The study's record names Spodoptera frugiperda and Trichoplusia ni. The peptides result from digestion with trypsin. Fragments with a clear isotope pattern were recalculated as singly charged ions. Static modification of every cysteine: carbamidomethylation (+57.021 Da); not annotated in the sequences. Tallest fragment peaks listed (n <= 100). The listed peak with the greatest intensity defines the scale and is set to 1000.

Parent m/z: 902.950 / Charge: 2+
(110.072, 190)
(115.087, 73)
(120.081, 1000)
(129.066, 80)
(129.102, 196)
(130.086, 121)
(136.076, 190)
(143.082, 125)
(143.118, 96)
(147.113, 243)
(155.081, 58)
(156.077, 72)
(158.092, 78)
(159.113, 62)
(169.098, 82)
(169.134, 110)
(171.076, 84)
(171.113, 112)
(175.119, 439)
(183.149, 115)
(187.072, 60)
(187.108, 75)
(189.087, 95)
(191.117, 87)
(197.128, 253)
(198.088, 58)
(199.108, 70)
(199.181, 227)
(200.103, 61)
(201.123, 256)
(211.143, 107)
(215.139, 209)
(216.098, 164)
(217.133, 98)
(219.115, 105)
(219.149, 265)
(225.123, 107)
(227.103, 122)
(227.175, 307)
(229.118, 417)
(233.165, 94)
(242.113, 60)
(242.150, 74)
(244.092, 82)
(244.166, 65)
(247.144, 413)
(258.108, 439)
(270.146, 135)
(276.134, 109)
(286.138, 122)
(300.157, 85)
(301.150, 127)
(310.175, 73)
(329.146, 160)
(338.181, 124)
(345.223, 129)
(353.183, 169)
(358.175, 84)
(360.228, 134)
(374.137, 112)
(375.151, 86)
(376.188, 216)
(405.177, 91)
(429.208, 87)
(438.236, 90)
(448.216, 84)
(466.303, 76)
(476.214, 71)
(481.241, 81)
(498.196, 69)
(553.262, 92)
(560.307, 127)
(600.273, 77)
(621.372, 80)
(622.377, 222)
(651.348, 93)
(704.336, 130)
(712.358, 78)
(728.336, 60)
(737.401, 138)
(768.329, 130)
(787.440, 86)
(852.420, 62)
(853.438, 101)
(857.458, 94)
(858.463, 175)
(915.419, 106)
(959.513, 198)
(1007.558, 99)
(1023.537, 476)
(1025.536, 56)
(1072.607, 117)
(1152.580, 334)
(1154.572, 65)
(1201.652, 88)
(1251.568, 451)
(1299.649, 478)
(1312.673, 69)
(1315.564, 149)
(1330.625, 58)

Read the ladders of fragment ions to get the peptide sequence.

The precursor ion (m/z 902.950, charge 2+) has a neutral mass of 1803.885 Da.

Here is the y series, read from the C-terminus and starting from water plus a proton (19.018):
y1 147.113: +128.095 = K
y 560.307: +413.194 = residues left unassigned
y 787.440: +227.133 = a mass that would fit A + R, or L/I + N, or Q + V
y 858.463: +71.023 = A
y 959.513: +101.050 = T
y 1072.607: +113.094 = L/I
y 1201.652: +129.045 = E
Last y ion to whole peptide (MH+): 603.24 = residues left unassigned

Beginning at a proton (1.007), read the b ions from the N-terminus:
b2 143.082: +142.075 = a gap consistent with A + A
b3 258.108: +115.026 = D
b4 329.146: +71.038 = A
b5 476.214: +147.068 = F

Between the cleavages of b 476.214 and y 1201.652, by the precursor mass: 128.03 = Q

Result: <gap 142.075>DAFQELTA<gap 227.133><gap 413.194>K, incomplete where a mass is shown. L is written for L/I.

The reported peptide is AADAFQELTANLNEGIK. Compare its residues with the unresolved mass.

142.075 = AA (calculated 142.074)
227.133 = NL (calculated 227.127)
413.194 = NEGI (calculated 413.191)
The peptide's calculated mass is 1803.900 Da.

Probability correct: 90%
Ion assignments: 115.09: a2; 120.08: Imm-F; 129.10: y1-H2O; 130.09: y1-NH3; 143.08: b2; 147.11: y1; 258.11: b3; 300.16: internal EGI; 301.15: a4; 329.15: b4; 405.18: internal FQE; 448.22: a5; 476.21: b5; 560.31: y5; 787.44: y7; 858.46: y8; 959.51: y9; 1072.61: y10; 1201.65: y11; 1312.67: y12-NH3